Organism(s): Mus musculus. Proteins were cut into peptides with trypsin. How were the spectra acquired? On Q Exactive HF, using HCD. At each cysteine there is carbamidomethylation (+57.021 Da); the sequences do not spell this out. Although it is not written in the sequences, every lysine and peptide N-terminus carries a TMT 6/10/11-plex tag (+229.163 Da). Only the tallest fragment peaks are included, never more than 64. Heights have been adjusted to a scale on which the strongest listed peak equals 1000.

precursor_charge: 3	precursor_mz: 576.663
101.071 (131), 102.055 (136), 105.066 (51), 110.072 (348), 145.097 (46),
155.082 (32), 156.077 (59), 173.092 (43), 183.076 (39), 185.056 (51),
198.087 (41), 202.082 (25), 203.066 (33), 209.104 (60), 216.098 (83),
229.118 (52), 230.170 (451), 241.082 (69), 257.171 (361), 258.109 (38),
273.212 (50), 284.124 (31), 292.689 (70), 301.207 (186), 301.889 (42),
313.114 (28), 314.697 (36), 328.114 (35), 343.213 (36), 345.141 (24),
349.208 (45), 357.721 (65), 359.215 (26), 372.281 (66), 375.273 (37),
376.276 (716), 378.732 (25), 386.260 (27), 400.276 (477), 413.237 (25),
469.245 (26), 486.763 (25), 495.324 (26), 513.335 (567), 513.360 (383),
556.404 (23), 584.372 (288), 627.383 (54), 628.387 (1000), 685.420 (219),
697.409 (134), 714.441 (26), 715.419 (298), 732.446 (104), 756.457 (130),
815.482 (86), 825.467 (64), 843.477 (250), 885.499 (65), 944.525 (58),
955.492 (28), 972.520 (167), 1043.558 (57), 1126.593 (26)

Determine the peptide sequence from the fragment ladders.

The precursor ion at m/z 576.663 carries charge 3+, so its neutral mass is 1726.967 Da.

Reading from the C-terminal end, the y series starts at water plus a proton (19.018):
y1 376.276: +357.258 = K(+229.16)
y2 513.335: +137.059 = H
y3 584.372: +71.037 = A
y4 685.420: +101.048 = T
y5 756.457: +71.037 = A
y6 885.499: +129.042 = E
Step from the final y ion to the whole peptide (MH+): 842.48 = a gap, not read here

b ladder from the N-terminus, baseline proton = 1.007:
b1 301.207: +300.200 = A with the terminal +229.16
b2 400.276: +99.069 = V
b3 513.360: +113.084 = L/I
b4 628.387: +115.027 = D
b5 715.419: +87.032 = S
b6 843.477: +128.058 = Q
b7 972.520: +129.043 = E
b8 1043.558: +71.038 = A

So the match is AVLDSQEATAHK, and its mass works out to 1726.962 Da. The mass differences alone cannot distinguish L from I.

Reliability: 99%
Labelled peaks: 101.071 imm Q, 102.055 imm E, 110.072 imm H, 145.097 internal AT-CO, 155.082 internal AT-H2O, 173.092 internal AT, 185.056 internal DS-H2O, 198.087 internal SQ-H2O, 203.066 internal DS, 209.104 internal AH, 216.098 internal SQ, 229.118 internal LD, 230.170 whole tag, 257.171 y2++, 258.109 internal QE, 273.212 a1, 292.689 y3++, 301.207 b1, 343.213 y4++, 345.141 internal SQE, 372.281 a2, 376.276 y1, 378.732 y5++, 400.276 b2, 495.324 y2-H2O, 513.335 y2, 513.360 b3, 584.372 y3, 628.387 b4, 685.420 y4, 697.409 b5-H2O, 715.419 b5, 756.457 y5, 815.482 a6, 825.467 b6-H2O, 843.477 b6, 885.499 y6, 944.525 a7, 955.492 b7-NH3, 972.520 b7, 1043.558 b8, 1126.593 b9-H2O